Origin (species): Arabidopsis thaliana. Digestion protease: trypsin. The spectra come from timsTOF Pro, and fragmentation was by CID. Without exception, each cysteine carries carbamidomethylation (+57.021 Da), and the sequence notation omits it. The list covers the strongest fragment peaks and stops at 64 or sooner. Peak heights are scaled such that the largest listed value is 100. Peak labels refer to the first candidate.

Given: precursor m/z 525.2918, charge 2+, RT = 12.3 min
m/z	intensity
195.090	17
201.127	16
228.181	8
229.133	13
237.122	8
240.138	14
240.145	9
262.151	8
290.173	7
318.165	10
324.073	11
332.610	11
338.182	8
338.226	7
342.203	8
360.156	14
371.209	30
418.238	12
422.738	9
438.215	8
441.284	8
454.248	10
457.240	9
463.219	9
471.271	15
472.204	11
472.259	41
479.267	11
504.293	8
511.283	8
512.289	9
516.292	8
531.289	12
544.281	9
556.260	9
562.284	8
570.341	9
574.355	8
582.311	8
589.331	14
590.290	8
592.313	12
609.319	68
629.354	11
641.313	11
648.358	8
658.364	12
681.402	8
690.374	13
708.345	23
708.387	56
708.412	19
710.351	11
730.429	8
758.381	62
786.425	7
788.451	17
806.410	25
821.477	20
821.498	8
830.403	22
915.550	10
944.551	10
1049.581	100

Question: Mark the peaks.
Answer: {"y3": 371.209, "y4": 472.259, "y5": 609.319, "y6": 708.387, "y7": 821.477, "b3": 342.203, "y4-H2O": 454.248, "y6-H2O": 690.374, "a2": 201.127, "precursor-H2O++": 516.292}

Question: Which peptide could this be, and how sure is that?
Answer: DLIVHTHSK (0.99)